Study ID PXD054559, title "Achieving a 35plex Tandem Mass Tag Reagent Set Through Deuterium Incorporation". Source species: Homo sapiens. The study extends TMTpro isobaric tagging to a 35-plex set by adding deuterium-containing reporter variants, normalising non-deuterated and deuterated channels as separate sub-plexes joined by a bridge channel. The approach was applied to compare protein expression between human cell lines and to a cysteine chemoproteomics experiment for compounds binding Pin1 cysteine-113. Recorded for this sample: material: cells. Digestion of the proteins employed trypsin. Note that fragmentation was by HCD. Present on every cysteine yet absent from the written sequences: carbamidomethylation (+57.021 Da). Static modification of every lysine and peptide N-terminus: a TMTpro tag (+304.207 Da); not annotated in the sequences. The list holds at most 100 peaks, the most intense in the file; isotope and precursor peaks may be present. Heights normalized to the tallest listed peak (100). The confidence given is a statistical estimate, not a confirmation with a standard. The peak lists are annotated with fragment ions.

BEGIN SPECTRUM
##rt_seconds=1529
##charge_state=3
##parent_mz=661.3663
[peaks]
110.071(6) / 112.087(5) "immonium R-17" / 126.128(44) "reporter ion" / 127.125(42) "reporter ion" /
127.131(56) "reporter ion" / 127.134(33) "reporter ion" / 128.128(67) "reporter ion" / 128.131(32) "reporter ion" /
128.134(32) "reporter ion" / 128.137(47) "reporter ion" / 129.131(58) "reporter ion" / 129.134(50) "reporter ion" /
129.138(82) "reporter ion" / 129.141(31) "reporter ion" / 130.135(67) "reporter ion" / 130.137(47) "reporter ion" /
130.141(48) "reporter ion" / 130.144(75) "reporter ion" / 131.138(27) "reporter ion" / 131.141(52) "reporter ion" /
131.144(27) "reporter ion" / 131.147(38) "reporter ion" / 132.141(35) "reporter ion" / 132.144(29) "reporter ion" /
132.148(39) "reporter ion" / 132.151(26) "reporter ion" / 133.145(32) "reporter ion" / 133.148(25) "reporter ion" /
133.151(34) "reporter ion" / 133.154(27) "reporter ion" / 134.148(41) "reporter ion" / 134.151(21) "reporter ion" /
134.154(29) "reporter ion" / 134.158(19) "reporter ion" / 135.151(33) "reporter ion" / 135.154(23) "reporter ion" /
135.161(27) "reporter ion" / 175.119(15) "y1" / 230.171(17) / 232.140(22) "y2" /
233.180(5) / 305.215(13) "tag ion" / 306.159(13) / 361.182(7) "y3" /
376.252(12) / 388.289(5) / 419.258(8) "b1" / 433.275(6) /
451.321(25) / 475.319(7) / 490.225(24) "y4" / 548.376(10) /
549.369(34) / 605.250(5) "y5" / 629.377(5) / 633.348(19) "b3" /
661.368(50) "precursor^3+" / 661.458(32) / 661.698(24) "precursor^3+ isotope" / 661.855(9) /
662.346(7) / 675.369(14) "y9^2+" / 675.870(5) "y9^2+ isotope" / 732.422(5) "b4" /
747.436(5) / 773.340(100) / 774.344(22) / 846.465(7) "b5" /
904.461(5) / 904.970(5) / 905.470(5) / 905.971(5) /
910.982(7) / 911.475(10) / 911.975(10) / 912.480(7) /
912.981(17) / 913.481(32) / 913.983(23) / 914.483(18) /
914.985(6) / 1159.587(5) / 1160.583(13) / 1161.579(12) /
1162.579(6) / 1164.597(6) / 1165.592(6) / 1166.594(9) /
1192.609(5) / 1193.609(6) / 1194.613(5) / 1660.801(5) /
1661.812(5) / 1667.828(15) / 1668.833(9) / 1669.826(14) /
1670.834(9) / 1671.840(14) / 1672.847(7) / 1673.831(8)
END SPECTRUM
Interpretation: NVDVNVKDEEGR
Confidence: almost certain
Could also be: none found
Modifications: only the fixed ones
Chemical formula: C71[13C]14H142N20[15N]4O29
Calculated mass: 1981.0726 Da
Precursor mass error: +2.3 ppm
Share of listed intensity explained: 72%
Cleavages seen: 9 of 11
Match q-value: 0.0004
Source protein: Acyl-CoA-binding domain-containing protein 6 (ACBD6, Q9BR61)
Location: 182-193
Species: Homo sapiens